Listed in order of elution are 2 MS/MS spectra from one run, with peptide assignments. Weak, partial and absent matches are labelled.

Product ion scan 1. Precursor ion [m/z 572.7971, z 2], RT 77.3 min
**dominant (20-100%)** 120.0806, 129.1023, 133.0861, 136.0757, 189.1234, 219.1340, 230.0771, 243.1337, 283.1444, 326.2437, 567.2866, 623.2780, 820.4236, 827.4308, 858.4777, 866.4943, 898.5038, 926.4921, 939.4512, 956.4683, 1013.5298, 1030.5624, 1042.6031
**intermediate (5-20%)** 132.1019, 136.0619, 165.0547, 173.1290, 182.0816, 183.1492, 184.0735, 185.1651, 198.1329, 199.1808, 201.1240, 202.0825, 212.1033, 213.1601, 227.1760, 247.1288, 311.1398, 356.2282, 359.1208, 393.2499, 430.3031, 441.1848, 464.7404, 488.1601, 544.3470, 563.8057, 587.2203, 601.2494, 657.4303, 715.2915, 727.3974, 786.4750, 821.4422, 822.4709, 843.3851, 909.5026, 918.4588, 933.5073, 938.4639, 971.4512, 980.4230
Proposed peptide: NDEELNKLLG (98%)
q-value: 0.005; Observed mass: 1143.580 Da
Explained peaks: y2 at 189.1234 | y4 at 430.3031 | y5 at 544.3470 | y6 at 657.4303 | y7 at 786.4750 | b2 at 230.0771 | b3 at 359.1208 | b4 at 488.1601 | b5 at 601.2494 | b6 at 715.2915 | b7 at 843.3851 | b8 at 956.4683 | b8-H2O at 938.4639 | b8-NH3 at 939.4512 | a2 at 202.0825 | int(LNK) at 356.2282

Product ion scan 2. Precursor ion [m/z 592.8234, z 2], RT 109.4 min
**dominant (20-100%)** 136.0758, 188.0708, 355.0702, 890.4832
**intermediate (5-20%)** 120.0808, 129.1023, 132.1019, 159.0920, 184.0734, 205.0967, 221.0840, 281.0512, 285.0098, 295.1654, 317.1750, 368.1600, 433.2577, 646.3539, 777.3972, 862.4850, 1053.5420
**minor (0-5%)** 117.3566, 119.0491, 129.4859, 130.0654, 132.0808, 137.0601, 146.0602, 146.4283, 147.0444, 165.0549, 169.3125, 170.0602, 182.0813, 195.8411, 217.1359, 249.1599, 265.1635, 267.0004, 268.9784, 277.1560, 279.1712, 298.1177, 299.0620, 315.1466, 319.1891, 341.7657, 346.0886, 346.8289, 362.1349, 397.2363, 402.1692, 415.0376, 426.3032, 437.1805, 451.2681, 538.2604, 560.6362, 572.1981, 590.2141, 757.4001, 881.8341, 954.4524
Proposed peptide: KIFQEMLYI (80%)
Observed mass: 1183.632 Da
Explained peaks: y1 at 132.1019 | y2 at 295.1654 | b5 at 646.3539 | b6 at 777.3972 | b7 at 890.4832 | b8 at 1053.5420 | y2-H2O at 277.1560 | a7 at 862.4850 | imm. F at 120.0808 | imm. Y at 136.0758

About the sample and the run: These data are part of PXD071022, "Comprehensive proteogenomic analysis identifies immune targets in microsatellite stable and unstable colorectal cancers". Sample: Homo sapiens. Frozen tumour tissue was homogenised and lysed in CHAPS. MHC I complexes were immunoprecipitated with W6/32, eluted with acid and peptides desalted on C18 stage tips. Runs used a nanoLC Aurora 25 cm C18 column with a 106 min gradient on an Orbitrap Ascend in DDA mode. Sample details: material: primary tumor tissue (colon); clinical group: gastrointestinal stromal tumor; extract: HLA class I peptides (W6/32 immunoprecipitation). These peptides were analyzed without prior protease digestion. Spectra from Orbitrap Ascend.